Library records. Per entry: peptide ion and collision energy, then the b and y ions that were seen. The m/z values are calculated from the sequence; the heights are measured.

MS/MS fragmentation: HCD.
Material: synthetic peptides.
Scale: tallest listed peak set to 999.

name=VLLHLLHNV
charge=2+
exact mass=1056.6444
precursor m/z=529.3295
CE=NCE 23
# M/Z	Int.	Annotation
118.09	30	y1
213.16	519	b2
232.13	370	y2
326.24	120	b3
366.71	250	y6^2
369.19	230	y3
413.77	250	b7^2
423.25	859	y7^2
463.30	190	b4
470.79	909	b8^2
479.80	999	y8^2
482.27	160	y4
576.39	140	b5
595.36	290	y5
689.47	210	b6
732.42	460	y6
826.53	360	b7
845.50	579	y7
958.58	60	y8

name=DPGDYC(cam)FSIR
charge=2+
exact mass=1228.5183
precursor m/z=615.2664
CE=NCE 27
# M/Z	Int.	Annotation
175.12	100	y1
213.09	230	b2
270.11	220	b3
288.20	50	y2
375.24	180	y3
385.14	370	b4
423.20	50	y6^2
509.23	10	y8^2
522.30	260	y4
548.20	130	b5
557.75	999	y9^2
682.33	529	y5
708.23	60	b6
845.40	579	y6
855.30	40	b7
942.33	20	b8
960.42	310	y7
1017.45	689	y8
1055.41	10	b9

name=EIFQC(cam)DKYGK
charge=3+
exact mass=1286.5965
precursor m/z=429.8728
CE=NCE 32
# M/Z	Int.	Annotation
147.11	333	y1
204.13	624	y2
243.13	62	b2
248.15	62	y4^2
305.66	42	y5^2
367.20	666	y3
385.68	520	y6^2
449.71	229	y7^2
495.29	375	y4
523.24	520	y8^2
610.32	312	y5
770.35	999	y6
898.41	104	y7

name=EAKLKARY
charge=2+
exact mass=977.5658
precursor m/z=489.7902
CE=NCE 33
# M/Z	Int.	Annotation
182.08	140	y1
389.75	500	y6^2
399.25	679	b7^2
409.22	440	y3
425.27	300	y7^2
442.27	100	b4
537.31	999	y4
650.40	979	y5
778.49	250	y6

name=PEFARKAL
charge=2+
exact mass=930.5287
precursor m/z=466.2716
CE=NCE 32
# M/Z	Int.	Annotation
132.10	40	y1
203.14	30	y2
227.10	320	b2
331.23	30	y3
353.22	40	y6^2
365.21	50	b6^2
374.17	30	b3
400.72	130	b7^2
417.75	40	y7^2
487.34	40	y4
558.37	190	y5
601.31	20	b5
705.44	999	y6
729.40	60	b6
800.44	20	b7
834.48	829	y7

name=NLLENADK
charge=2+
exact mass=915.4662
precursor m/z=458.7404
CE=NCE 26
# M/Z	Int.	Annotation
147.11	50	y1
228.13	200	b2
262.14	50	y2
333.18	30	y3
341.22	50	b3
401.72	10	y7^2
447.22	120	y4
576.26	360	y5
689.35	999	y6
802.43	50	y7

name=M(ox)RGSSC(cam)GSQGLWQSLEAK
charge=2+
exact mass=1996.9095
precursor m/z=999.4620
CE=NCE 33
# M/Z	Int.	Annotation
147.11	420	y1
218.15	999	y2
304.14	80	b2
347.19	400	y3
460.28	280	y4
512.70	250	b10^2
535.23	80	b5
547.31	629	y5
569.24	160	b11^2
662.28	120	b12^2
675.37	280	y6
695.26	70	b6
726.31	200	b13^2
752.28	70	b7
769.83	220	b14^2
839.31	130	b8
861.45	350	y7
925.94	110	y17^2
974.53	60	y8
1024.39	230	b10
1031.55	170	y9
1137.48	839	b11
1323.56	340	b12
1451.62	150	b13
1550.73	50	y14
1651.73	60	b15
1694.78	80	y16

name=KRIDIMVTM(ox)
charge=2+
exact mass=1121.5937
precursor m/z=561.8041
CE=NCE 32
# M/Z	Int.	Annotation
166.05	769	y1
267.10	999	y2
285.20	30	b2
366.17	50	y3
379.22	50	b6^2
428.76	40	b7^2
479.28	30	b8^2
497.21	20	y4
513.31	240	b4
626.40	170	b5
757.44	639	b6
856.51	719	b7
957.55	170	b8

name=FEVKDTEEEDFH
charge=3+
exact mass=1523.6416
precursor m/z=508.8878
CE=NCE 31
# M/Z	Int.	Annotation
156.08	999	y1
277.12	390	b2
303.15	450	y2
310.16	10	b5^2
360.68	20	b6^2
376.19	20	b3
418.17	150	y3
425.20	20	b7^2
489.72	20	b8^2
547.21	160	y4
575.24	320	y9^2
619.31	40	b5
624.77	340	y10^2
676.26	230	y5
689.29	140	y11^2
720.36	50	b6
805.30	50	y6
849.40	50	b7
906.35	80	y7
1021.37	190	y8
1149.47	30	y9

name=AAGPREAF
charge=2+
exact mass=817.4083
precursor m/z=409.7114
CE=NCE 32
# M/Z	Int.	Annotation
143.08	230	b2
166.09	320	y1
200.10	30	b3
237.12	20	y2
310.16	60	y5^2
338.67	30	y6^2
453.26	20	b5
522.27	40	y4
582.30	110	b6
619.32	220	y5
653.34	70	b7
676.34	999	y6
747.38	270	y7

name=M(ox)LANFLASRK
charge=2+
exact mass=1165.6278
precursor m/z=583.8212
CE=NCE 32
# M/Z	Int.	Annotation
147.11	110	y1
261.13	669	b2
303.21	50	y2
332.16	390	b3
361.22	30	y6^2
390.25	150	y3
446.21	60	b4
453.76	150	y8^2
461.28	390	y4
510.30	60	y9^2
574.37	410	y5
706.36	20	b6
721.44	350	y6
835.48	739	y7
906.52	999	y8
1019.60	110	y9

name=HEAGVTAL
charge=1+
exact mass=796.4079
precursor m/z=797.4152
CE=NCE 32
# M/Z	Int.	Annotation
267.11	999	b2
304.19	80	y3
338.15	230	b3
395.17	350	b4
494.24	709	b5
531.31	60	y6
595.28	230	b6
666.32	280	b7